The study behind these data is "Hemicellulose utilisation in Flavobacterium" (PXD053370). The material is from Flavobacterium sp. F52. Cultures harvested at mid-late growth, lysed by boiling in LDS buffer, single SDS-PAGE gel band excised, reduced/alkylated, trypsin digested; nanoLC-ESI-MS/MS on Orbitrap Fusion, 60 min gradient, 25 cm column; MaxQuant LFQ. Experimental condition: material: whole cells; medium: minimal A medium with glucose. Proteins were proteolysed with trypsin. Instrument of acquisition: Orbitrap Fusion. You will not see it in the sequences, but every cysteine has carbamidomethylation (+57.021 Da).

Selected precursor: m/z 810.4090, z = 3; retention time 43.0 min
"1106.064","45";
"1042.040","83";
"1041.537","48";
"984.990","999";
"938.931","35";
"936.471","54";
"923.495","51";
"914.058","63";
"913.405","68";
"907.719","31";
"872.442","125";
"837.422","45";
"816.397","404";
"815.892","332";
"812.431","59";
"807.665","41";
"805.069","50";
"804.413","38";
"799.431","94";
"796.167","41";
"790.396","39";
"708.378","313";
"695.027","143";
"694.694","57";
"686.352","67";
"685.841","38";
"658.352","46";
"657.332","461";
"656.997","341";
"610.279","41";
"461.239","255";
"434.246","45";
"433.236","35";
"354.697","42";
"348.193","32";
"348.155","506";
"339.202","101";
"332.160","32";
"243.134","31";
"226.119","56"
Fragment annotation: 226.119 PQ internal, 243.134 EL internal, 332.160 PYA internal, 339.202 LPQ internal, 348.155 b3, 354.697 y6^2, 461.239 b4, 658.352 a6, 685.841 y12^2, 686.352 b6, 694.694 y18^3, 708.378 y6, 799.431 b7, 804.413 precursor-H2O^3, 815.892 y14^2, 816.397 y14^2 M+1, 837.422 y7, 872.442 y15^2, 936.471 y16^2, 984.990 y17^2, 1041.537 y18^2, 1042.040 y18^2 M+1, 1106.064 y19^2
Top candidate: AFELPQLPYAYDALEPHIDAR
Assignment confidence: 0.90
Modified residues: none; Mass error: -0.5 ppm; Cleavages seen: 9 of 20; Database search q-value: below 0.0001; Observed mass: 2428.205 Da; Residues the ladder does not order: A1-F2, P8-Y9, A10-L14, P16-R21